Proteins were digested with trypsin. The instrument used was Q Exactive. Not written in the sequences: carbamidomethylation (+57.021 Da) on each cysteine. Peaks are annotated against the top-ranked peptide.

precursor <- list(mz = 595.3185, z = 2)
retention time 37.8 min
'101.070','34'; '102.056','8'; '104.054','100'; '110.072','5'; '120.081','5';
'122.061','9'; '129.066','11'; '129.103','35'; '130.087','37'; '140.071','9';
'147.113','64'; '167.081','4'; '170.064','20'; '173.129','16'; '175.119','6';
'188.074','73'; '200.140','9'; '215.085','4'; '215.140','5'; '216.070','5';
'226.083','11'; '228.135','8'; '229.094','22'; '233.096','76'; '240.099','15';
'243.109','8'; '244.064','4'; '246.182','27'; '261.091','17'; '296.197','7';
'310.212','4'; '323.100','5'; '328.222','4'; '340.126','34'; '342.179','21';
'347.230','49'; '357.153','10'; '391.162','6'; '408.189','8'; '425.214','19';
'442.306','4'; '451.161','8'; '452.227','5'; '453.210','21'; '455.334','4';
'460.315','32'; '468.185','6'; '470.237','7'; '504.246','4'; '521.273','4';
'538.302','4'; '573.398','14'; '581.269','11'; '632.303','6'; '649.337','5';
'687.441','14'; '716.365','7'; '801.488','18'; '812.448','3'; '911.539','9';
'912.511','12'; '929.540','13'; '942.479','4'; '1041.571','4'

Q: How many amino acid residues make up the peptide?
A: Its length is 10 residues.

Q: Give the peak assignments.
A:
  147.11 y1 +K
  246.18 y2 +V
  347.23 y3 +T
  460.32 y4 +L
  573.40 y5 +L
  687.44 y6 +N
  801.49 y7 +N
  929.54 y8 +Q
  261.09 b2 +ME
  129.10 y1-H2O
  130.09 y1-NH3
  442.31 y4-H2O
  911.54 y8-H2O
  912.51 y8-NH3
  233.10 a2
  200.14 internal-NL-CO
  215.14 internal-LT
  228.14 internal-NL
  229.09 internal-NN
  243.11 internal-QN
  310.21 internal-LLT-H2O
  328.22 internal-LLT
  342.18 internal-NNL
  357.15 internal-QNN
  470.24 internal-QNNL
  101.07 Q immonium
  102.06 E immonium
  104.05 M immonium

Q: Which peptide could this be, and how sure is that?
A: MEQNNLLTVK
Reliability: 99%

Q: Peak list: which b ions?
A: b2.